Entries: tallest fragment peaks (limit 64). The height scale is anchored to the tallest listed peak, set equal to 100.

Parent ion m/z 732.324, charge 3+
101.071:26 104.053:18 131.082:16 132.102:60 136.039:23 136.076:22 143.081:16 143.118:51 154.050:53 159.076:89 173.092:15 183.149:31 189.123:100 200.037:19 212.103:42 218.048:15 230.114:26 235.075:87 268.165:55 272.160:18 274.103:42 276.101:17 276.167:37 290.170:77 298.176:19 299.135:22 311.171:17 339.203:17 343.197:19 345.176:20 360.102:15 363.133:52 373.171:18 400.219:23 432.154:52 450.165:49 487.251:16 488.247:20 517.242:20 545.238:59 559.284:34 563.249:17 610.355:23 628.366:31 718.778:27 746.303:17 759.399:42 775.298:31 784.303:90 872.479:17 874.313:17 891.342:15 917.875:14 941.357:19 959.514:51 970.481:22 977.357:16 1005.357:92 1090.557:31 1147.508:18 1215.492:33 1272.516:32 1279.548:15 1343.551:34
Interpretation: SM[+15.9949]QSIPC[+57.0215]M[+15.9949]SHSTGMPLGATGL [70%]; else SM[+15.9949]QSIPC[+57.0215]MSHSTGM[+15.9949]PLGATGL [25%]
Too few site-determining ions to place the modification firmly.
Measured neutral mass: 2193.950 Da
Fragment ions (top candidate):
101.071 26 Q immonium
104.053 18 M immonium
131.082 16 int(TG-CO)
132.102 60 y_1
136.039 23 none
136.076 22 none
143.081 16 none
143.118 51 none
154.050 53 none
159.076 89 int(TG)
173.092 15 int(AT)
183.149 31 none
189.123 100 y_2
200.037 19 none
212.103 42 int(GAT-H2O)
218.048 15 none
230.114 26 int(GAT)
235.075 87 b_2
268.165 55 int(PLG)
272.160 18 y_3-H2O
274.103 42 none
276.101 17 int(M[+15.9949]Q)
276.167 37 none
290.170 77 y_3
298.176 19 int(SIP)
299.135 22 b_3-CH4SO
311.171 17 none
339.203 17 int(PLGA)
343.197 19 y_4-H2O
345.176 20 none
360.102 15 none
363.133 52 b_3
373.171 18 none
400.219 23 y_5-H2O
432.154 52 b_4-H2O
450.165 49 b_4
487.251 16 none
488.247 20 none
517.242 20 none
545.238 59 b_5-H2O
559.284 34 none
563.249 17 b_5
610.355 23 y_7-H2O
628.366 31 y_7
718.778 27 b_13 2+
746.303 17 none
759.399 42 y_8
775.298 31 b_14-H2O 2+
784.303 90 b_14 2+
872.479 17 none
874.313 17 none
891.342 15 none
917.875 14 b_17 2+
941.357 19 none
959.514 51 none
970.481 22 none
977.357 16 none
1005.357 92 none
1090.557 31 none
1147.508 18 none
1215.492 33 none
1272.516 32 none
1279.548 15 none
1343.551 34 none

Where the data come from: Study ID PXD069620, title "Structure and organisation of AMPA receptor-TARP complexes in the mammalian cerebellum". The sample is from Sus scrofa domesticus. Conditions of this sample: material: cerebellar synaptosome AMPA receptor complexes; treatment: GluA4 nanobody (Nb74) pull-down. Enzymatic digestion was performed using trypsin. Instrument: Q Exactive Plus; fragmentation: HCD.